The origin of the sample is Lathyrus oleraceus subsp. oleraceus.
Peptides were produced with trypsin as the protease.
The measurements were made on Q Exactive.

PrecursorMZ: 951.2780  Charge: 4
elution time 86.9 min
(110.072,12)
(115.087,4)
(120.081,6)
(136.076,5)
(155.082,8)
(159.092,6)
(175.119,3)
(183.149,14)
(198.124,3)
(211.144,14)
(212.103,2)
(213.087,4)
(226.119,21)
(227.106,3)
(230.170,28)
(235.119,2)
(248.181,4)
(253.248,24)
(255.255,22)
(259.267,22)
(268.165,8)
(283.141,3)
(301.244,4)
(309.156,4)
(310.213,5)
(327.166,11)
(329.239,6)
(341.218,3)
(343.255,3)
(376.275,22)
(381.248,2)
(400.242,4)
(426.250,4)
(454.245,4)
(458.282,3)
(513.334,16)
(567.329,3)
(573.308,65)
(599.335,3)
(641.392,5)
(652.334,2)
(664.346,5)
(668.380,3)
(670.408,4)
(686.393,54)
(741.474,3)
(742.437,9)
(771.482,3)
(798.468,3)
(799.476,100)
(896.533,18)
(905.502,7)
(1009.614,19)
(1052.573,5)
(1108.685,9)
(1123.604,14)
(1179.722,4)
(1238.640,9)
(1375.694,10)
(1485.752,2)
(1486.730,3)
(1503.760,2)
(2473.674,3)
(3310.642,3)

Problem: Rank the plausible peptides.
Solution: [TMT6plex]-VEDILPIVAPQTPGLWLNIQHDAFYTQHK[TMT6plex]
Probability: 99%
Lower-ranked matches: none close

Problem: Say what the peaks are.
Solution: 376.275: y1 | 513.334: y2 | 641.392: y3 | 742.437: y4 | 905.502: y5 | 1052.573: y6 | 1123.604: y7 | 1238.640: y8 | 1375.694: y9 | 1503.760: y10 | 329.239: b1 | 458.282: b2 | 573.308: b3 | 686.393: b4 | 799.476: b5 | 896.533: b6 | 1009.614: b7 | 1108.685: b8 | 1179.722: b9 | 1485.752: y10-H2O | 1486.730: y10-NH3 | 668.380: b4-H2O | 301.244: a1 | 771.482: a5 | 155.082: internal PG | 183.149: internal LP-CO | 198.124: internal PQ-CO | 211.144: internal LP | 226.119: internal PQ | 268.165: internal VAP | 309.156: internal PQT-H2O | 310.213: internal PIV | 327.166: internal PQT | 341.218: internal LNI | 381.248: internal PIVA | 454.245: internal PGLW | 567.329: internal PGLWL | 110.072: imm. H | 120.081: imm. F | 136.076: imm. Y | 159.092: imm. W | 230.170: tag ion

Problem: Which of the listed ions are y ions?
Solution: y1, y2, y3, y4, y5, y6, y7, y8, y9 and y10.

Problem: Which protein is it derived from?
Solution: glycerophosphodiester phosphodiesterase (KIW84_020282, A0A9D5B2C6, Pisum sativum), residues 157 to 185.

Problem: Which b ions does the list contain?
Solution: b1, b2, b3, b4, b5, b6, b7, b8 and b9.

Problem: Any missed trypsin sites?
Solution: Count: 0.